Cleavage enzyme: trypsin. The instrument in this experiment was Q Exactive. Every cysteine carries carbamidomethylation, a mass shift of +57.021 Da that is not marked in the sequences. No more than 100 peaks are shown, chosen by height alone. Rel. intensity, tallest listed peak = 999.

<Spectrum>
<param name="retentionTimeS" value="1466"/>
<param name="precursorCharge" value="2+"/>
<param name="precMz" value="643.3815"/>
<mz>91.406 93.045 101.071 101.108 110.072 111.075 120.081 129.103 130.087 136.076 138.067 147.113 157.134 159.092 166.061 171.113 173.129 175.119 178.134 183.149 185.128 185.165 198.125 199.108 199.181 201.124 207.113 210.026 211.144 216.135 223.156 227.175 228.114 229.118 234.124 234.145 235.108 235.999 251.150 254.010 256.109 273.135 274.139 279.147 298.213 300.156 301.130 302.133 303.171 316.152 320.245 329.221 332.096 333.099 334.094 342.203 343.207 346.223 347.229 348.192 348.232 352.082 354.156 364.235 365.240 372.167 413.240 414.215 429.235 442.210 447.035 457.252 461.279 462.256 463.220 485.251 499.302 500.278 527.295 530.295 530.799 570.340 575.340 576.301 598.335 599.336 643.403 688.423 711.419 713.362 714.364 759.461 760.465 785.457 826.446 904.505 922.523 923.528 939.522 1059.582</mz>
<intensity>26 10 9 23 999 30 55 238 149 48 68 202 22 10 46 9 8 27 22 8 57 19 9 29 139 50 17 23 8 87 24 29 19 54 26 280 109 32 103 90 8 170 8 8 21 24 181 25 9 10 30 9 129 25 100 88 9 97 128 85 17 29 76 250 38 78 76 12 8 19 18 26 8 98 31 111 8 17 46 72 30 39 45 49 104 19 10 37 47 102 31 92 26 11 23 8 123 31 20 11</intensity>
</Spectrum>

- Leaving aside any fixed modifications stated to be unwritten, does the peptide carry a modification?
  Nope.

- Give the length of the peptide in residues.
  Its length is 11 residues.

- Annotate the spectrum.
  147.113 (y1 +K), 234.145 (y2 +S), 347.229 (y3 +L), 462.256 (y4 +D), 575.340 (y5 +I), 688.423 (y6 +L), 759.461 (y7 +A), 922.523 (y8 +Y), 1059.582 (y9 +H), 530.295 (y9(2+)), 227.175 (b2 +LL), 364.235 (b3 +H), 527.295 (b4 +Y), 598.335 (b5 +A), 711.419 (b6 +L), 939.522 (b8 +ID), 129.103 (y1-H2O), 130.087 (y1-NH3), 216.135 (y2-H2O), 329.221 (y3-H2O), 904.505 (y8-H2O), 346.223 (b3-H2O), 199.181 (a2), 499.302 (a4), 570.340 (a5), 157.134 (internal-AL-CO), 173.129 (internal-LS-CO), 185.128 (internal-AL), 201.124 (internal-LS), 207.113 (internal-YA-CO), 223.156 (internal-LH-CO), 229.118 (internal-ID), 235.108 (internal-YA), 251.150 (internal-LH), 273.135 (internal-HY-CO), 298.213 (internal-ALI), 301.130 (internal-HY), 316.152 (internal-DLS), 342.203 (internal-LID), 348.192 (internal-YAL), 372.167 (internal-HYA), 413.240 (internal-ALID), 414.215 (internal-LHY), 429.235 (internal-IDLS), 461.279 (internal-YALI), 485.251 (internal-LHYA), 101.108 (imm K), 110.072 (imm H), 136.076 (imm Y), 111.075 (imm H iso1), 274.139 (internal-HY-CO iso1), 302.133 (internal-HY iso1), 343.207 (internal-LID iso1), 348.232 (y3 iso1), 365.240 (b3 iso1), 530.799 (y9(2+) iso1), 599.336 (b5 iso1), 760.465 (y7 iso1), 923.528 (y8 iso1)

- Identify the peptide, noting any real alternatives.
  LLHYALIDLSK
Confidence: near certain
Lower-ranked matches: none close

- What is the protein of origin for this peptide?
  2-hydroxyisoflavanone synthase (IFS2, Q9SWR5), residues 55 to 65; the same sequence is also encoded elsewhere (other genes: 7).

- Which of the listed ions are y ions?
  y1, y2, y3, y4, y5, y6, y7, y8 and y9.